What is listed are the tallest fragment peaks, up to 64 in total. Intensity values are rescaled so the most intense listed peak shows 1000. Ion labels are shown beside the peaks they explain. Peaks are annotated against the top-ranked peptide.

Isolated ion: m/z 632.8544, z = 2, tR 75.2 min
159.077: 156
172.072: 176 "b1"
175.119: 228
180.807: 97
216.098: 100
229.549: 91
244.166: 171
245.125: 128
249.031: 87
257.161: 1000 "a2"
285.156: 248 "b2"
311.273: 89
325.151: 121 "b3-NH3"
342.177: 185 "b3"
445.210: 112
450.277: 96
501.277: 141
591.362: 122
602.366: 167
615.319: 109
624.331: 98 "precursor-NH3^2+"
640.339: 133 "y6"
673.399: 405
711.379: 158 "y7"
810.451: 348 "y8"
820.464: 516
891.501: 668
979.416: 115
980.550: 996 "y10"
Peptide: [+57.0215]-NIGIVAHIDAGK (0.60); [+57.0215]-NLGIVAHIDAGK (0.10)
Neutral mass: 1263.694 Da

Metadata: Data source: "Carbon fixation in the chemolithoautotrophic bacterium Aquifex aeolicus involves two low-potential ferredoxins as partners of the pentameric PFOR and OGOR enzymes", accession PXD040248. organism=Aquifex aeolicus. Sample details: strain: VF5; material: cells; medium: SME mineral medium with H2/CO2 and thiosulfate; time: late exponential phase; extract: soluble fraction. Enzyme: trypsin. MS2 spectra: HCD, acquired on Q Exactive.